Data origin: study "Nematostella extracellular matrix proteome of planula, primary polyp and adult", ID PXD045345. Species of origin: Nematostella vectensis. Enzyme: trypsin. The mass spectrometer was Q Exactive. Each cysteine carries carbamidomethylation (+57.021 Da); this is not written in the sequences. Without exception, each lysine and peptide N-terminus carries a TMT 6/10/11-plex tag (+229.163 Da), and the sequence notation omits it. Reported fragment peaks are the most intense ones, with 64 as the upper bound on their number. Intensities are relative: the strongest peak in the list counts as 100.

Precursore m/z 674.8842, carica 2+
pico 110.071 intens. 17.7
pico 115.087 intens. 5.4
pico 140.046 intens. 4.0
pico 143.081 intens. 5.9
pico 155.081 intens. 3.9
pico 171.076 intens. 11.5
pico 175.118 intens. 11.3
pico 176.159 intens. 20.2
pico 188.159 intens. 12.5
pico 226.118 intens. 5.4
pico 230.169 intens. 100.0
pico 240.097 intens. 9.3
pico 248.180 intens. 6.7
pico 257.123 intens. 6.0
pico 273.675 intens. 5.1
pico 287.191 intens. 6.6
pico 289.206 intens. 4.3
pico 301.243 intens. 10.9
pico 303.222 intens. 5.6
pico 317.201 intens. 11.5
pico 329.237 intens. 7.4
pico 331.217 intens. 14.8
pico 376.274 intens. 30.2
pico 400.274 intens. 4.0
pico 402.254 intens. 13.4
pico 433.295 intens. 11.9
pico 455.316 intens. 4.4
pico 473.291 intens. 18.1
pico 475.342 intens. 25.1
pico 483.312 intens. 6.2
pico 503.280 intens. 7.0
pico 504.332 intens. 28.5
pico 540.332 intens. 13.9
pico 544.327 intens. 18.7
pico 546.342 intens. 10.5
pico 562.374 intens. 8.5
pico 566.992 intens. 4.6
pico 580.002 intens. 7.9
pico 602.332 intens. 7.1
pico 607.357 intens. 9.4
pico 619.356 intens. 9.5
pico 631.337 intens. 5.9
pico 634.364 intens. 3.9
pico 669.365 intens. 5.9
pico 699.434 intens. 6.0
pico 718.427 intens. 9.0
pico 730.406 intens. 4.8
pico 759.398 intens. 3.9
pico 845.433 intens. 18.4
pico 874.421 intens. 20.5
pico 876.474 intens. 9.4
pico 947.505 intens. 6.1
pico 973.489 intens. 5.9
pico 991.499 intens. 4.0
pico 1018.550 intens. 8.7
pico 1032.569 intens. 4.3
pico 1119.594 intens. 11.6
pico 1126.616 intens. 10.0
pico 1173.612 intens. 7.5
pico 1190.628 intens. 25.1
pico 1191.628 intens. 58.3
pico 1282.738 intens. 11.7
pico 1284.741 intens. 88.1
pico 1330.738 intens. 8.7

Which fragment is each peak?
- y1, 376.27
- y2, 433.30
- y3, 504.33
- y4, 619.36
- y6, 876.47
- y7, 947.51
- y8, 1018.55
- b1, 331.22
- b2, 402.25
- b3, 473.29
- b4, 544.33
- b5, 730.41
- b6, 845.43
- b8, 973.49
- y4-NH3, 602.33
- a1, 303.22
- tag ion, 230.17

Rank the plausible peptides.
TAAAWDAGK
Est. probability: 0.99
Alternative assignments: none close

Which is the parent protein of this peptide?
acetyl-CoA C-acetyltransferase (NEMVEDRAFT_v1g239738, A7RPB4), residues 185 to 193.

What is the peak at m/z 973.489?
The signal at m/z 973.489 corresponds to b8, namely the first 8 residues (TAAAWDAG), charge 1+.